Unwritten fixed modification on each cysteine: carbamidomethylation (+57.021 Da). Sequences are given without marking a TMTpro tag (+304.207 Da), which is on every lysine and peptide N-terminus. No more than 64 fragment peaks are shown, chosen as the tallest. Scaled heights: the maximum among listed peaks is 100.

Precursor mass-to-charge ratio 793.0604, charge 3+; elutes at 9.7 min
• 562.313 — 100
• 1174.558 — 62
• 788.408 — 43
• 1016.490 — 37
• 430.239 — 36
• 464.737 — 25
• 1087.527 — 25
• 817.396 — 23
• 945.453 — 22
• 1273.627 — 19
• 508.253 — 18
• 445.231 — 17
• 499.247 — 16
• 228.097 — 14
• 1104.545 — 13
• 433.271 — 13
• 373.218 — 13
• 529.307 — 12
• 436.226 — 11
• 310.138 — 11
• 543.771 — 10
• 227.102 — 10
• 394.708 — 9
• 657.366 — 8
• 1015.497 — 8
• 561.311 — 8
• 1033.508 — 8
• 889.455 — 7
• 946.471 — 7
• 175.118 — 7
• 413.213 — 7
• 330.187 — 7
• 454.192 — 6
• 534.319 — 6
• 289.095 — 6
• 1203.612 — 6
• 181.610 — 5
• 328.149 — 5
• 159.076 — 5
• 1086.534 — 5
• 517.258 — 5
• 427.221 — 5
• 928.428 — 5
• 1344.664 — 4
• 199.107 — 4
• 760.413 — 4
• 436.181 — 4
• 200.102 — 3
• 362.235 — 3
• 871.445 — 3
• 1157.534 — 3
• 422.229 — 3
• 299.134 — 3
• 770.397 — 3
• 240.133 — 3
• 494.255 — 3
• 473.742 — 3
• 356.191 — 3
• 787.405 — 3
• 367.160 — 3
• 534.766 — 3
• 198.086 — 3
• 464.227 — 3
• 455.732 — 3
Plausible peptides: {"GAEPETGSAVSAAQCQVGPTR": 0.99}
Mods: only the fixed ones
Elemental formula: C91[13C]7H162N28[15N]2O36S
Theoretical neutral mass: 2376.1664 Da
Precursor error: -3.0 ppm
Matched intensity: 75%
Backbone bonds with an ion: 18 of 20
Species: Homo sapiens
Measured neutral mass: 2376.159 Da
Order not fixed by the main ion series: P4-E5, P19-T20
Peak assignments: 175.12 y1+, 373.22 y3+, 430.24 y4+, 529.31 y5+, 657.37 y6+, 817.40 y7+, 945.45 y8+, 1016.49 y9+, 1087.53 y10+, 1174.56 y11+, 1273.63 y12+, 1344.66 y13+, 362.24 b1+, 433.27 b2+, 562.31 b3+, 788.41 b5+, 889.46 b6+, 946.47 b7+, 1033.51 b8+, 1104.55 b9+, 1203.61 b10+, 356.19 y3-NH3+, 413.21 y4-NH3+, 928.43 y8-NH3+, 464.23 y8-H2O++, 1157.53 y11-NH3+, 770.40 b5-H2O+, 871.45 b6-H2O+, 1015.50 b8-H2O+, 1086.53 b9-H2O+, 534.32 a3+, 760.41 a5+, 159.08 TG internal, 199.11 PT internal, 200.10 AQ internal, 227.10 EP internal, 289.10 QC internal, 310.14 PET-H2O internal, 328.15 PET internal

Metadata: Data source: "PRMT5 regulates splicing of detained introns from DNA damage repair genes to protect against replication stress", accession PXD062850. The sample under study is from Homo sapiens. Sample conditions: material: Merkel cell carcinoma cells. The peptides result from digestion with trypsin. Spectra were recorded on Orbitrap Eclipse using HCD fragmentation.